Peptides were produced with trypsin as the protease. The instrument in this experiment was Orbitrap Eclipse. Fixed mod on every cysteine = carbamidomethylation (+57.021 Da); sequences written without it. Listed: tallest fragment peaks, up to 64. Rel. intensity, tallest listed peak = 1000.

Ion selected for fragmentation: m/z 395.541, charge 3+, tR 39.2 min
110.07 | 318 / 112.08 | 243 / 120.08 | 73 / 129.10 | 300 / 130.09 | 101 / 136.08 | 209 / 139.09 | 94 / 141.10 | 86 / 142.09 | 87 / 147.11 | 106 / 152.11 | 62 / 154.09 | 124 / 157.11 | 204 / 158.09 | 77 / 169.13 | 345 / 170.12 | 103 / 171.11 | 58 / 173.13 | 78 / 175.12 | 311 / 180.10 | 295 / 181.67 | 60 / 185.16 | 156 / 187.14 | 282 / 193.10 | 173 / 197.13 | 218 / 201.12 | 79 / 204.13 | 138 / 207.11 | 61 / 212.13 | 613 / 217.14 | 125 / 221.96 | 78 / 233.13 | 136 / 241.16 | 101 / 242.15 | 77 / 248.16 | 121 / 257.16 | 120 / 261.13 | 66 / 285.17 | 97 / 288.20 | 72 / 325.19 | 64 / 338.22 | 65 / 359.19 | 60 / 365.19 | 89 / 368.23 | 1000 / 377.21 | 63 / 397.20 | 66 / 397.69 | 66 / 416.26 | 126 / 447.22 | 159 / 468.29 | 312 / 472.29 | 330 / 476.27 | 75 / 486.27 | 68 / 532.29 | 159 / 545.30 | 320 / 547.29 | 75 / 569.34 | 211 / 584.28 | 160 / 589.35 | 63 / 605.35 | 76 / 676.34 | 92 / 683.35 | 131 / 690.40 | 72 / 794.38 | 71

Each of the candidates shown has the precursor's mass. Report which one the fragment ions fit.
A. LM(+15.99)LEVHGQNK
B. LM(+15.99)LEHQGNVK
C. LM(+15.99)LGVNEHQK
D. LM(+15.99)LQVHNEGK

Which one? D, LM(+15.99)LQVHNEGK. Matched fragment ions of the b and y series: 2 for A, 3 for B, 2 for C and 6 for D.

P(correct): 0.99
What each peak is:
m/z 110.07: Imm-H
m/z 129.10: y1-H2O
m/z 130.09: y1-NH3
m/z 147.11: y1
m/z 197.13: b2-CH4SO
m/z 204.13: y2
m/z 233.13: a2
m/z 261.13: b2
m/z 397.20: y7-H2O^2
m/z 397.69: y7-NH3^2
m/z 447.22: y4
m/z 584.28: y5
m/z 683.35: y6
m/z 794.38: y7-NH3